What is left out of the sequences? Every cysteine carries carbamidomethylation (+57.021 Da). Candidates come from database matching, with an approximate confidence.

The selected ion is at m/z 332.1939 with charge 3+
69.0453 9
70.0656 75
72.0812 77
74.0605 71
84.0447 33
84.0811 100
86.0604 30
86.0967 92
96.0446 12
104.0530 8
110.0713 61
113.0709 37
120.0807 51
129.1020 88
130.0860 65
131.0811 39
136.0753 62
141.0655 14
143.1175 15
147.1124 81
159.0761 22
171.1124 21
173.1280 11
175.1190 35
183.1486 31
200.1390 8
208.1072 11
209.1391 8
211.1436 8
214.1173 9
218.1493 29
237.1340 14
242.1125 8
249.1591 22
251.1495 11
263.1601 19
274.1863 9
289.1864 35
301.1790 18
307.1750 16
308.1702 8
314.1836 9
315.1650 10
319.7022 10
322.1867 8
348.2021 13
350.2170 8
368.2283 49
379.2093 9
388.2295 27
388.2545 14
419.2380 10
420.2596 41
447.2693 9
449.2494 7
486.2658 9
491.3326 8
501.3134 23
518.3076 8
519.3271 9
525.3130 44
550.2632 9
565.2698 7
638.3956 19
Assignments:
147.1124: y1 +K
74.0605: y1++
218.1493: y2 +A
289.1864: y3 +A
388.2545: y4 +V
525.3130: y5 +H
263.1601: y5++
638.3956: y6 +L
319.7022: y6++
368.2283: y7++ +P
159.0761: b2 +GT
129.1020: y1-H2O
130.0860: y1-NH3
200.1390: y2-H2O
141.0655: b2-H2O
242.1125: b3-H2O
131.0811: a2
143.1175: int VA-CO
171.1124: int VA
183.1486: int PL-CO
209.1391: int HV-CO
211.1436: int PL
237.1340: int HV
251.1495: int LH
308.1702: int HVA
348.2021: int PLH
350.2170: int LHV
379.2093: int HVAA
447.2693: int PLHV
449.2494: int TPLH
518.3076: int PLHVA
70.0656: immonium P
72.0812: immonium V
84.0811: immonium K-NH3
86.0967: immonium L/I
110.0713: immonium H
What it could be:
1) GTTPLHVAAK (firm)
Elemental formula: C44H75N13O13; Calculated monoisotopic mass: 993.5607 Da; Precursor mass error: -0.9 ppm; Bond coverage: 8 of 9; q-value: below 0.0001

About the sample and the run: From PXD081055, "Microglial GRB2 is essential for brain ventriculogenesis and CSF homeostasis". This sample is of Mus musculus origin. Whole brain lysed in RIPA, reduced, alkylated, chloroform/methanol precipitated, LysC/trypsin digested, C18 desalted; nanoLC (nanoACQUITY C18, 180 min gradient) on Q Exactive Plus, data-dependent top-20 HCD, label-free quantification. Proteolysis was carried out with trypsin. Spectra were recorded on Q Exactive Plus using HCD fragmentation.